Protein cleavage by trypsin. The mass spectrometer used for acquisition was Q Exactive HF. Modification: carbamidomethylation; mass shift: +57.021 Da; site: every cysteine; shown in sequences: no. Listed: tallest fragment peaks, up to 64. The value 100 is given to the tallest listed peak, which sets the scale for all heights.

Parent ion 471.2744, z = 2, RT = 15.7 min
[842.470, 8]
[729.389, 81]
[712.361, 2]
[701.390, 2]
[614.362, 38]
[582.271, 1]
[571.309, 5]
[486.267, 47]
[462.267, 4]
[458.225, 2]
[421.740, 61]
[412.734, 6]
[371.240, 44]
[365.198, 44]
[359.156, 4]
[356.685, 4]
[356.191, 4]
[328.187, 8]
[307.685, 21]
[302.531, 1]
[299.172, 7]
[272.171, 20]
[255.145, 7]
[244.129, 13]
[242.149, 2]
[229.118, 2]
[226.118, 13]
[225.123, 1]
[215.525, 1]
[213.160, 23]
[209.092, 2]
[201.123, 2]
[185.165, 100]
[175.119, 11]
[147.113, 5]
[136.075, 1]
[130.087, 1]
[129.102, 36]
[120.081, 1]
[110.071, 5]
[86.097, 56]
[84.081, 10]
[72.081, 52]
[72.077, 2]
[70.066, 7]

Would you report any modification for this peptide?
No reportable modification.

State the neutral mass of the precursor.
A neutral mass of 940.534 Da follows from (m/z − 1.00728) × 2.

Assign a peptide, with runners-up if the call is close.
VLDKDVPR
Confidence in the match: 0.99
Also possible: none close

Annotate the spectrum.
m/z 175.12: y1
m/z 272.17: y2
m/z 371.24: y3
m/z 486.27: y4
m/z 614.36: y5
m/z 307.69: y5++
m/z 729.39: y6
m/z 365.20: y6++
m/z 842.47: y7
m/z 421.74: y7++
m/z 213.16: b2
m/z 328.19: b3
m/z 571.31: b5
m/z 255.15: y2-NH3
m/z 299.17: y5-NH3++
m/z 712.36: y6-NH3
m/z 356.19: y6-H2O++
m/z 356.69: y6-NH3++
m/z 412.73: y7-H2O++
m/z 185.17: a2
m/z 462.27: prec-H2O++
m/z 201.12: int(LD-CO)
m/z 229.12: int(LD)
m/z 244.13: int(DK)
m/z 359.16: int(DKD)
m/z 458.23: int(DKDV)
m/z 70.07: imm(P)
m/z 72.08: imm(V)
m/z 84.08: imm(K-NH3)
m/z 86.10: imm(L/I)

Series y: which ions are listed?
y1, y2, y3, y4, y5, y6 and y7.

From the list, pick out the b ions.
b2, b3 and b5.

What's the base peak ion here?
The signal at m/z 185.165 is annotated a2: the first 2 residues (VL), charge 1+, minus CO.

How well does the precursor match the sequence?
Theoretical m/z = 471.2744, thus error = +0.1 ppm.